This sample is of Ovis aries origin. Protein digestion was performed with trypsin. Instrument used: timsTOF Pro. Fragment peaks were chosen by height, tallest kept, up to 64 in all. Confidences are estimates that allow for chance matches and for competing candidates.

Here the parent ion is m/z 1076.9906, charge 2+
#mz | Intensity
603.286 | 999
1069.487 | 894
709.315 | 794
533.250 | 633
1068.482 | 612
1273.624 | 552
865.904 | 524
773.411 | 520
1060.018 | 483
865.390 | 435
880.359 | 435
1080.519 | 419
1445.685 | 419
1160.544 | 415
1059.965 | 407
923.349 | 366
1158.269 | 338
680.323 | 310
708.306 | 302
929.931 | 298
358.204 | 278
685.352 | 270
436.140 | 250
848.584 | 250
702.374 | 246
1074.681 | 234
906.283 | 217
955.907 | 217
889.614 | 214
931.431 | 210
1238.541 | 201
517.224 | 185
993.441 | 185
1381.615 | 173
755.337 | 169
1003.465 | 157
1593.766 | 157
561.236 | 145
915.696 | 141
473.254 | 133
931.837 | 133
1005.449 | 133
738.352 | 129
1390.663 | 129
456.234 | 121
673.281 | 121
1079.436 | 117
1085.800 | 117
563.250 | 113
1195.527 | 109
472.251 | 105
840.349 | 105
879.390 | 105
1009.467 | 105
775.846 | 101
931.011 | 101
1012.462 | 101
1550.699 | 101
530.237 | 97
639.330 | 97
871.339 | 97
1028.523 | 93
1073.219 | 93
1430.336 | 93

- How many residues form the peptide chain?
  It contains 19 residues.

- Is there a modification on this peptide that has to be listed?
  No, none.

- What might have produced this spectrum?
  1. FFEHFGDLSNADAVMNNPK | confident

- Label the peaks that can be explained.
  358.204 is y3; 472.251 is y4; 533.250 is a4; 561.236 is b4; 603.286 is y5; 680.323 is a5; 702.374 is y6; 708.306 is b5; 773.411 is y7; 775.846 is b14++; 865.390 is y16++; 880.359 is b7; 929.931 is y17++; 993.441 is b8; 1003.465 is y18++; 1068.482 is precursor-NH3++; 1160.544 is y11; 1273.624 is y12; 1445.685 is y14; 1550.699 is b14

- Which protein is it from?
  Hemoglobin subunit beta (HBB, P02075), residues 40 to 58 (shared; other genes: 1).

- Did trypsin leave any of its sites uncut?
  Zero missed sites.

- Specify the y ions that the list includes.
  y3, y4, y5, y6, y7, y11, y12, y14, y16, y17 and y18.

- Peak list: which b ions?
  b4, b5, b7, b8 and b14.